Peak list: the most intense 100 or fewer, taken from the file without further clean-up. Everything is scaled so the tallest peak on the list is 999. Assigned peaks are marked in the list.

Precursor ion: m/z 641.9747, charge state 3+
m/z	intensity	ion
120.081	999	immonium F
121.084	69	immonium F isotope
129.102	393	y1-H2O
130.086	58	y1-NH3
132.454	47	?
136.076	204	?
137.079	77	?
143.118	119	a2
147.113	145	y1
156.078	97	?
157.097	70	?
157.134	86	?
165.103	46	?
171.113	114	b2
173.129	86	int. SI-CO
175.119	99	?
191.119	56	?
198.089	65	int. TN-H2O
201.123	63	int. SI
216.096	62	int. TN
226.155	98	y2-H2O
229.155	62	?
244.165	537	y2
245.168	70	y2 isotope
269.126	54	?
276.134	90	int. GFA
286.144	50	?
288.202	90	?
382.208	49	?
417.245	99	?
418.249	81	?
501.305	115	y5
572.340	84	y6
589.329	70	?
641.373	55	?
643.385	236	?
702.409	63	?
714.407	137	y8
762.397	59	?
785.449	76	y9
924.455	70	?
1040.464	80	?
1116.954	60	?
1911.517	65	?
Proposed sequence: VAFDDDTNGGFAAAAGSIPK
ID confidence: good, 90%
PTMs: none
Mass error: +0.6 ppm
Bond coverage: 7 of 19
Stretches of unproven order: V1-A2, F3-F11, G16-I18

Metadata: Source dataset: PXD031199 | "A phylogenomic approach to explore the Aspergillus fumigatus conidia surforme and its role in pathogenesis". Sample conditions: material: conidial surface peptides (trypsin shaving); medium: potato dextrose agar. The digesting enzyme was trypsin. The spectra were recorded on Q Exactive HF.